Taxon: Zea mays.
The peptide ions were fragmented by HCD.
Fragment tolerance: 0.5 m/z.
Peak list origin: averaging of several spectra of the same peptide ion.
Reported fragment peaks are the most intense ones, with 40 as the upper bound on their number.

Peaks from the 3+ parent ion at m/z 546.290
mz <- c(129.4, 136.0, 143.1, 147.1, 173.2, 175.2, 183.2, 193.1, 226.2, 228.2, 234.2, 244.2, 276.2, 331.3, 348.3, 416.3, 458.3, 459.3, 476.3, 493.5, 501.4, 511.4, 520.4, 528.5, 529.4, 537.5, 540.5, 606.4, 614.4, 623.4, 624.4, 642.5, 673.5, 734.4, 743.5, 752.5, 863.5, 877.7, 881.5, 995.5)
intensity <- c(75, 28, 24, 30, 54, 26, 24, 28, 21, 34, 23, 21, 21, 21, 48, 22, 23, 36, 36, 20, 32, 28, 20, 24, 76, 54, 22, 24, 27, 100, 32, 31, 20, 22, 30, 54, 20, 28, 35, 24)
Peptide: KVSTILNEEFQNSK
Assignment confidence: 0.99
PTMs: none
Monoisotopic mass: 1635.8468 Da
Stretches of unproven order: K1-V2, S3-T4
Fragment matches: 147.1 (y1), 228.2 (b2), 234.2 (y2), 331.3 (y3-NH3), 348.3 (y3), 416.3 (b4), 458.3 (y4-H2O), 459.3 (y4-NH3), 476.3 (y4), 501.4 (a5), 511.4 (b5-H2O), 529.4 (b5), 540.5 (precursor-H2O+++), 606.4 (y5-NH3), 623.4 (y5), 624.4 (y5 13C), 642.5 (b6), 734.4 (y6-H2O), 752.5 (y6), 863.5 (y7-H2O), 881.5 (y7), 995.5 (y8)